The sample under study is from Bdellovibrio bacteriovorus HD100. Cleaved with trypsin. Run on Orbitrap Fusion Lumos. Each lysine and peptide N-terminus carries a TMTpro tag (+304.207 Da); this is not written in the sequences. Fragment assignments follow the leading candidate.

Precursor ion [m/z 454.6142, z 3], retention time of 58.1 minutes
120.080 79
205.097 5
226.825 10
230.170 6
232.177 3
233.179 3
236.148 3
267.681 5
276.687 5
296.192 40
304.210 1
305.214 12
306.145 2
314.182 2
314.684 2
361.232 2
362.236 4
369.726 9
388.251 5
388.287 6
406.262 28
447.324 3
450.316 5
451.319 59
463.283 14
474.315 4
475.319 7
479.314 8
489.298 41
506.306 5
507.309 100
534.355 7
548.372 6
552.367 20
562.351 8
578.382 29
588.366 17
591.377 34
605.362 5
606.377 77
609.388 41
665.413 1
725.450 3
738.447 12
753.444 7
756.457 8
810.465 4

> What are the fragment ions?
y1+ +K 451.319; y2+ +T 552.367; y2++ 276.687; y3+ +G 609.388; y4+ +F 756.457; b1+ +T 406.262; b2+ +T 507.309; b3+ +V 606.377; b4+ +F 753.444; b5+ +G 810.465; y2-H2O+ 534.355; y2-H2O++ 267.681; y3-H2O+ 591.377; y3-H2O++ 296.192; y4-H2O+ 738.447; y4-H2O++ 369.726; b2-H2O+ 489.298; b3-H2O+ 588.366; a2+ 479.314; a3+ 578.382; a4+ 725.450; FG internal 205.097; FGT internal 306.145; immonium F 120.080; tag ion 305.214

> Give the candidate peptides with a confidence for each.
- TTVFGTK, near certain, 99%